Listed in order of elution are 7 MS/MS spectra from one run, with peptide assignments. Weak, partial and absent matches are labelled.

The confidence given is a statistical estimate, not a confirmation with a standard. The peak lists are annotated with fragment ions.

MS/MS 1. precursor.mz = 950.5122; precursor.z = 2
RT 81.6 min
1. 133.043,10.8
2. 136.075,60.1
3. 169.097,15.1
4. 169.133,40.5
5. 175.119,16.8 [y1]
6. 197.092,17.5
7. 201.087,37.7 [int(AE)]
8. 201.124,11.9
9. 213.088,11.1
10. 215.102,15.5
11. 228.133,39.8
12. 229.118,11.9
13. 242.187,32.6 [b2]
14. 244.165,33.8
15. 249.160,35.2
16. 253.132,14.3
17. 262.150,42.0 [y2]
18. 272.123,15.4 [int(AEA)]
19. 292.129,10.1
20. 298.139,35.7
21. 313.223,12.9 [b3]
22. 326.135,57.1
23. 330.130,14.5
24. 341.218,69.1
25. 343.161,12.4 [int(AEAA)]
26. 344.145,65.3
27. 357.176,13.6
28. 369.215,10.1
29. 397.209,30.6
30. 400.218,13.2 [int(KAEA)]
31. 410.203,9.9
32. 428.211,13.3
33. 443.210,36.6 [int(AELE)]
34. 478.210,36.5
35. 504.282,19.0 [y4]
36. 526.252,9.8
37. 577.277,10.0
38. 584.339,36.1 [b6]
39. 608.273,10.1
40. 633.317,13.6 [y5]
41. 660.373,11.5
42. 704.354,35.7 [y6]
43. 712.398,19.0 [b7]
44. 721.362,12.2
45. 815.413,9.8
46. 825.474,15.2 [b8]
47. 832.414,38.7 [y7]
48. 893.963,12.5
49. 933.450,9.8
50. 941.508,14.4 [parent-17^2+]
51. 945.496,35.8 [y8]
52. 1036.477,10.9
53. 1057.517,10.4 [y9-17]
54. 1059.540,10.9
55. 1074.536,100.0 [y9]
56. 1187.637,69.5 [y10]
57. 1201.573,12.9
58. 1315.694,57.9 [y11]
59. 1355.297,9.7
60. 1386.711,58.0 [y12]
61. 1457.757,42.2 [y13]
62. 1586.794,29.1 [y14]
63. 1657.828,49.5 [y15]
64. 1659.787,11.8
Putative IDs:
* LKAEAAQIELQAELESR as its M+1 isotope | 0.99
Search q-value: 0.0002
Residues the ladder does not order: L1-K2, L14-E15

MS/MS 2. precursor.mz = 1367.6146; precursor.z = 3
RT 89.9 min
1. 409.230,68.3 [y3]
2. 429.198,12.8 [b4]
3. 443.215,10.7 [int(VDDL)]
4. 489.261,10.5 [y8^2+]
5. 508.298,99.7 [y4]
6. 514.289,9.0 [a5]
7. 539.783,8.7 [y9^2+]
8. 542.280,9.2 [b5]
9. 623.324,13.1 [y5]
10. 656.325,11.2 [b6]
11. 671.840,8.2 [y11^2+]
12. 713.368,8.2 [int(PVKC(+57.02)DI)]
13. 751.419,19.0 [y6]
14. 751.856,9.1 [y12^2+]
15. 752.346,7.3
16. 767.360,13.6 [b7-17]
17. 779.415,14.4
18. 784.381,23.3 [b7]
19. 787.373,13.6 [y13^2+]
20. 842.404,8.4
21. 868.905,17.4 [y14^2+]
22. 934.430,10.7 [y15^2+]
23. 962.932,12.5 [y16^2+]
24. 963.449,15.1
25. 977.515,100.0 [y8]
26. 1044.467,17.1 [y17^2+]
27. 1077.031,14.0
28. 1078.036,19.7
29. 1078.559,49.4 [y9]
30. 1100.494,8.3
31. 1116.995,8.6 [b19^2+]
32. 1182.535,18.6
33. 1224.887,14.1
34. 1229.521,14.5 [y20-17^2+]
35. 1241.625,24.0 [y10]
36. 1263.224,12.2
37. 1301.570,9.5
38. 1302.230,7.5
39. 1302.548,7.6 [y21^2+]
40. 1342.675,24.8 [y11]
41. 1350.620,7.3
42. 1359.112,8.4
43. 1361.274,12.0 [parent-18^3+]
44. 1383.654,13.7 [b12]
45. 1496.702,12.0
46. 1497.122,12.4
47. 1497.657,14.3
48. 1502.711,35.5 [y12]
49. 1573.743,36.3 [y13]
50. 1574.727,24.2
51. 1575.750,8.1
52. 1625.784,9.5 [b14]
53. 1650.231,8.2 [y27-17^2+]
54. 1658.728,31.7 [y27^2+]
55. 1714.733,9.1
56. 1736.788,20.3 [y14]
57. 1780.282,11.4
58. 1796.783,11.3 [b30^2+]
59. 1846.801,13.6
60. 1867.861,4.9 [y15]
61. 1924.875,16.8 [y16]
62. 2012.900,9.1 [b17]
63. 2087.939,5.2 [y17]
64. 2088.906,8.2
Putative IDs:
* VVDDLNQPVKC(+57.02)DIEEEEYGMYAC(+57.02)TYTPEKDVPHR as its M+1 isotope | 0.99
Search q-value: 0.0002
Residues the ladder does not order: V1-D4, P8-D12, P27-E28, P32-R34

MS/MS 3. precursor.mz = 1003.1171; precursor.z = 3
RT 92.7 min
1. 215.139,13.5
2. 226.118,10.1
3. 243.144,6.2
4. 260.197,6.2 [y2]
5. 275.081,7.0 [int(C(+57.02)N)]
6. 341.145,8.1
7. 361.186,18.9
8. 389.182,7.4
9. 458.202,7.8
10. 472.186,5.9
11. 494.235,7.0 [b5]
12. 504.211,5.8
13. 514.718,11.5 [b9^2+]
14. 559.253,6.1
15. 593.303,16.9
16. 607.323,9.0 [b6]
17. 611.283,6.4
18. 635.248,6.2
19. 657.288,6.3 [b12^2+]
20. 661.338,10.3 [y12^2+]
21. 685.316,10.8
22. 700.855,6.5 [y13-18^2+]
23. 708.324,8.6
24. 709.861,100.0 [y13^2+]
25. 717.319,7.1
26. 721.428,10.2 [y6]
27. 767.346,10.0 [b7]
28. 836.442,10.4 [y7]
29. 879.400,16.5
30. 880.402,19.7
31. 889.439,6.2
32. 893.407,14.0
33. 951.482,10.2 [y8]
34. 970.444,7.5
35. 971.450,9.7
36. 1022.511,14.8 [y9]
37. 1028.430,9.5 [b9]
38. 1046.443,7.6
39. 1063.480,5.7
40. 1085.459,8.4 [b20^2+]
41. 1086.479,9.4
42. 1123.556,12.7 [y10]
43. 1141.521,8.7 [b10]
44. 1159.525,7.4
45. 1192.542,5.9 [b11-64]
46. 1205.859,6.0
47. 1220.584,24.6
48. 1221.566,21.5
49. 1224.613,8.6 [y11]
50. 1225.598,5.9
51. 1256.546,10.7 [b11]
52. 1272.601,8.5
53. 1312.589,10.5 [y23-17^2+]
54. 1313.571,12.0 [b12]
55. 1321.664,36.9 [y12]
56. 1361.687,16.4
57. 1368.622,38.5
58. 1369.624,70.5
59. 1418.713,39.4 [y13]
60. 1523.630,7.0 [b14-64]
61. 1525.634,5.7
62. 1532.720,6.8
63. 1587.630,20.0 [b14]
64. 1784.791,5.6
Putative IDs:
* GLHGELC(+57.02)NM(+15.99)IDGC(+57.02)NPPTTADDAYNLIK as its M+2 isotope | 0.80
* GLHGELC(+57.02)NM(+15.99)IDGC(+57.02)N(+0.98)PPTTADDAYNLIK as its M+1 isotope | 0.20
The extra dalton could be deamidation or an isotope peak.

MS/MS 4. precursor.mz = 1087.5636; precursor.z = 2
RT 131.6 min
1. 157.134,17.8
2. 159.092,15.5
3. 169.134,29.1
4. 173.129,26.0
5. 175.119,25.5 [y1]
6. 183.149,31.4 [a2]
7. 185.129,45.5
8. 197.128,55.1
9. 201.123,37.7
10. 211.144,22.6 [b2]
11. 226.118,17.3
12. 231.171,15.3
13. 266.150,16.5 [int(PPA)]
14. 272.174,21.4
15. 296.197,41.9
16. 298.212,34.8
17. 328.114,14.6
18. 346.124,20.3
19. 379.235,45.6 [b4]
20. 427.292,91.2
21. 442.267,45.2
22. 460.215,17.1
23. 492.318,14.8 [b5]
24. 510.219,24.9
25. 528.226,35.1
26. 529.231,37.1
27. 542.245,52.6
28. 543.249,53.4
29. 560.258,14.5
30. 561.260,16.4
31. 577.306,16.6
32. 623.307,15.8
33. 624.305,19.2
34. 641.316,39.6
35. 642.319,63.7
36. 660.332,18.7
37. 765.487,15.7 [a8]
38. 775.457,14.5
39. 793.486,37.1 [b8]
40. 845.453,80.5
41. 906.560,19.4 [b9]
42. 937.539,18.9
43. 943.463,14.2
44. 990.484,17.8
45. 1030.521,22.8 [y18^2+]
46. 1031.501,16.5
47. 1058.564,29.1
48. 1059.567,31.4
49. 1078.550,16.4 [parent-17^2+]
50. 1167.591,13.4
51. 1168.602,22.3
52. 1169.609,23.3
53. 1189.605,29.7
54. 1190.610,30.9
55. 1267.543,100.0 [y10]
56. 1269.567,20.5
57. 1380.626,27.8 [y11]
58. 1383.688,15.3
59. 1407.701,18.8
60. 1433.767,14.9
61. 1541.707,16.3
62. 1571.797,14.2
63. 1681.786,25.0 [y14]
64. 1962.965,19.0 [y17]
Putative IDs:
* LPPALSTILPPMYSC(+57.02)LEDR as its M+1 isotope | 0.85
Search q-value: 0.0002
Residues the ladder does not order: P3-A4, S6-I8, P10-D18

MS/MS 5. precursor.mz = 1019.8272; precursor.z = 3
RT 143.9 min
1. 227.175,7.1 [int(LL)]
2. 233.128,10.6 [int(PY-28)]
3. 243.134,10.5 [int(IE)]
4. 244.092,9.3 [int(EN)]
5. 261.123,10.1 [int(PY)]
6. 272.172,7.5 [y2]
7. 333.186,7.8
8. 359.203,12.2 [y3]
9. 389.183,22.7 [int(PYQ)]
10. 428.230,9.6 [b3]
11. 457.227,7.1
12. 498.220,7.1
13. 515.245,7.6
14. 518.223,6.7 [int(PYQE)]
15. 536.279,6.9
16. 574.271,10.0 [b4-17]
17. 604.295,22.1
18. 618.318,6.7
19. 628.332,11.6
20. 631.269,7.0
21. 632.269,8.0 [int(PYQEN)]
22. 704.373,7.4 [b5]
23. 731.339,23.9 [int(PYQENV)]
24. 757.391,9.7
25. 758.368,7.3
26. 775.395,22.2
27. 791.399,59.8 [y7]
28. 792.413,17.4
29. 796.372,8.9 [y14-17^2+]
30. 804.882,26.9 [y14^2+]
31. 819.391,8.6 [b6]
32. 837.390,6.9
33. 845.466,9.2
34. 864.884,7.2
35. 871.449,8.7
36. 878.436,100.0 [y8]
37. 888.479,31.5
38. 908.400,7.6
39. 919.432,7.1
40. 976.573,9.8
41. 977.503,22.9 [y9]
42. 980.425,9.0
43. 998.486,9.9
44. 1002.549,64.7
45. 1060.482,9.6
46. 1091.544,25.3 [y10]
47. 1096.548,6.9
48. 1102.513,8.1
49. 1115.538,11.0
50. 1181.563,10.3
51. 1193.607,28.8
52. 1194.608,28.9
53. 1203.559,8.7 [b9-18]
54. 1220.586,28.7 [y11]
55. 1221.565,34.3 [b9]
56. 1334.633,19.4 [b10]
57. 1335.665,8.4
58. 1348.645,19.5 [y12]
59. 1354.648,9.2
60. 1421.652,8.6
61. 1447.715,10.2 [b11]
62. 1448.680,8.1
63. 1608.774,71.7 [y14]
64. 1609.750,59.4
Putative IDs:
* QWLYLDC(+57.02)IELLPYQENVSPTSFSPR as its M+2 isotope | 0.90
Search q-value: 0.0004
Residues the ladder does not order: Q1-L3, Y4-L5, C7-E9, P12-Y13, P19-F22, P24-R25

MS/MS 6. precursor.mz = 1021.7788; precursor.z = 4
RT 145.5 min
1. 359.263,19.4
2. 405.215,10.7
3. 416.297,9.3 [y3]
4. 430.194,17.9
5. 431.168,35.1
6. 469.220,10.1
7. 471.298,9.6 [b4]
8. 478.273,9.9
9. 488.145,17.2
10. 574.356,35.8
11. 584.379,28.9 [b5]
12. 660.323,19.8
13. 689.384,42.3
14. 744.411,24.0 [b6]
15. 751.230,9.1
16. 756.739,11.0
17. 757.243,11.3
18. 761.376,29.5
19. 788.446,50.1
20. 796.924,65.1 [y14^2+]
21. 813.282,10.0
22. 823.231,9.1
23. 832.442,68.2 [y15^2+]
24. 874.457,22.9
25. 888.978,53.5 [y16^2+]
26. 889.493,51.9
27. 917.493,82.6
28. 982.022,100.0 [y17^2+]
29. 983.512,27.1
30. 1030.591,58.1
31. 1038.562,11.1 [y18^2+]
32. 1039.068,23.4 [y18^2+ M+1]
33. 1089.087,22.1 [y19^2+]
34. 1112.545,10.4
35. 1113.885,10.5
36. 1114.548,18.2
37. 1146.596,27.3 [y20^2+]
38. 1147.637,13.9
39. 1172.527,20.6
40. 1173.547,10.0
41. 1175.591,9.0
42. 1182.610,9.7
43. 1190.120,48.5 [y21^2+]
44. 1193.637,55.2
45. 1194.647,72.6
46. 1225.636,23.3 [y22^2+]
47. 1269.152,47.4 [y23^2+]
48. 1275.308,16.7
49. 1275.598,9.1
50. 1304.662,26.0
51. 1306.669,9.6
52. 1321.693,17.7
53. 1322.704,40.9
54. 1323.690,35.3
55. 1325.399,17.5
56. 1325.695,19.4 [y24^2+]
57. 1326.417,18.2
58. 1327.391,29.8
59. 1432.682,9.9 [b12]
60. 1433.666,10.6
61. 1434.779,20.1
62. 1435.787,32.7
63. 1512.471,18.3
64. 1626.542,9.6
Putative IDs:
* LFPIIC(+57.02)PFGEEELSASDTLWLAGVTTSRPFTDDKLR as its M+2 isotope | 0.90
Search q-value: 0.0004
Residues the ladder does not order: L1-I4, P7-E12, G23-D33, K34-R36

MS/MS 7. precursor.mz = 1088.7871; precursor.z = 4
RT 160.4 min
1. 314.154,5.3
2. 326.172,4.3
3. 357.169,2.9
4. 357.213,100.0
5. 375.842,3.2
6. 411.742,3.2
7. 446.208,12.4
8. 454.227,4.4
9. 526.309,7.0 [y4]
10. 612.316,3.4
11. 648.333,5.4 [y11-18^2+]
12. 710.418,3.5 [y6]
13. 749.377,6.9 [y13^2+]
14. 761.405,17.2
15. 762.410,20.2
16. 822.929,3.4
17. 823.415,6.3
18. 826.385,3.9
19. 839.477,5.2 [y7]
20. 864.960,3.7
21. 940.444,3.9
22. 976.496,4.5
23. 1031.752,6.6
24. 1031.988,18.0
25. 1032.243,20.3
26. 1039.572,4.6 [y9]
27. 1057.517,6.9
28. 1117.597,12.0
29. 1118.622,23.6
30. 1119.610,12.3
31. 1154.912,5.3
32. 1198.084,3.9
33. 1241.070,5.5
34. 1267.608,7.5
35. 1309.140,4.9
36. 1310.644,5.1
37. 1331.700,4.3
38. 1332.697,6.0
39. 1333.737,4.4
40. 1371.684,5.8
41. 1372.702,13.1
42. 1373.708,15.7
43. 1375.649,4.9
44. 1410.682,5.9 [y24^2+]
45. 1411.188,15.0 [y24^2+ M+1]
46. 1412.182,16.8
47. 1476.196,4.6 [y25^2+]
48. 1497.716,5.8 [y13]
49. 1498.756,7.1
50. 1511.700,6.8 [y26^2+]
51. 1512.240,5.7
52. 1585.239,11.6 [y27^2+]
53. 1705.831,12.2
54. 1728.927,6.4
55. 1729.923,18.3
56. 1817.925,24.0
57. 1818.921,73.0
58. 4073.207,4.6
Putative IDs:
* LLPVEGAVEC(+57.02)LFAMGFEESEDRLIFPSNC(+57.02)SLEALHTLR as its M+2 isotope | 0.60

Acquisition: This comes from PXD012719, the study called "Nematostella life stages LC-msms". Organism of origin: Nematostella vectensis. Protease used: trypsin. Fragmentation by HCD; spectra measured on Q Exactive.